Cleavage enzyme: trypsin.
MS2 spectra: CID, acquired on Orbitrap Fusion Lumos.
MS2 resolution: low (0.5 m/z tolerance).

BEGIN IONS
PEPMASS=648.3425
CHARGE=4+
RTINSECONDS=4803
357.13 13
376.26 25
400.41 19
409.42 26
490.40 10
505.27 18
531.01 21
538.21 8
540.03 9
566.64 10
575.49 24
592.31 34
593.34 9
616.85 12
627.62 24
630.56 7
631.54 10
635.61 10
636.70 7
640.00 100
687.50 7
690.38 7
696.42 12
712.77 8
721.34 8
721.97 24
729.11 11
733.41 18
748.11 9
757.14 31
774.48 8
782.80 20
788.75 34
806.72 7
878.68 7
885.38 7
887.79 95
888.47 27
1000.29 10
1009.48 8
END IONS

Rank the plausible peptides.
1. NLDAVHDITVAYPHNIPQSEK[TMT6plex]	near certain, 99%

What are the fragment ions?
y1: 376.26
y5 2+: 409.42
b9 2+: 490.40
y2: 505.27
y12 3+: 538.21
b10 2+: 540.03
b11 2+: 575.49
y3: 592.31
y3 13C: 593.34
y9 2+: 640.00
b13-H2O 2+ or b19 3+: 696.42
y10 2+: 721.34
y11 2+: 757.14
y19 3+: 788.75
y12 2+: 806.72
b16 2+: 887.79
b18 2+: 1000.29

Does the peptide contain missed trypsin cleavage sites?
None were missed.

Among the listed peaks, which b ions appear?
b9, b10, b11, b16 and b18.

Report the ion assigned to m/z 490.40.
m/z 490.40, ion b9 2+, the first 9 residues (NLDAVHDIT), charge 2+.